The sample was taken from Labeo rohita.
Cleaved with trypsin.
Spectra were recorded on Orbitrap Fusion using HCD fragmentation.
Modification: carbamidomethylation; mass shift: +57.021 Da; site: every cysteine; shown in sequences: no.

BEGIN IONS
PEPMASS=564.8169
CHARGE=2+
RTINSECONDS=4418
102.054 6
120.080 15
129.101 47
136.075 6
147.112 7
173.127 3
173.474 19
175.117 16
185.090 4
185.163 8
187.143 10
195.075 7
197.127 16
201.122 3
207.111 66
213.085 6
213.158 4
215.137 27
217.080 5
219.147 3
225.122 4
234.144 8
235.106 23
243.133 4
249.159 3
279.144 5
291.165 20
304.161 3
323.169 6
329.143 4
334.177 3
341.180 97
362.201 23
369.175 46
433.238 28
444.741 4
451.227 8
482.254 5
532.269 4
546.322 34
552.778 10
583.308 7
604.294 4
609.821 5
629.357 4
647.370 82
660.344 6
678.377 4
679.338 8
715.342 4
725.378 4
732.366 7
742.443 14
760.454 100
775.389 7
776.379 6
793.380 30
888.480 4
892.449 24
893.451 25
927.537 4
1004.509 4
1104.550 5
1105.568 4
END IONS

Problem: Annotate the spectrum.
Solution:
| m/z | ion |
|---|---|
| 147.112 | y1 +K |
| 234.144 | y2 +S |
| 291.165 | y3 +G |
| 362.201 | y4 +A |
| 433.238 | y5 +A |
| 546.322 | y6 +L |
| 647.370 | y7 +T |
| 760.454 | y8 +L |
| 213.085 | b2 +(pyro)-QT |
| 369.175 | b4 +GV |
| 482.254 | b5 +L |
| 583.308 | b6 +T |
| 129.101 | y1-H2O |
| 629.357 | y7-H2O |
| 742.443 | y8-H2O |
| 195.075 | b2-H2O |
| 678.377 | b7-H2O |
| 185.090 | a2 |
| 341.180 | a4 |
| 185.163 | int VL-CO |
| 187.143 | int LT-CO |
| 197.127 | int LT-H2O |
| 213.158 | int VL |
| 215.137 | int LT |

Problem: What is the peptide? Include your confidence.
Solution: (pyro)-QTGVLTLAAGSK
Posterior probability: 99%
Alternatives: none close
Likely interfering peptide: ELETLTDLKDELDR/3 at m/z 563.96, with y1 175.117, b2 243.133, y4 532.269, y6 775.389, y7 888.480, y9 1104.550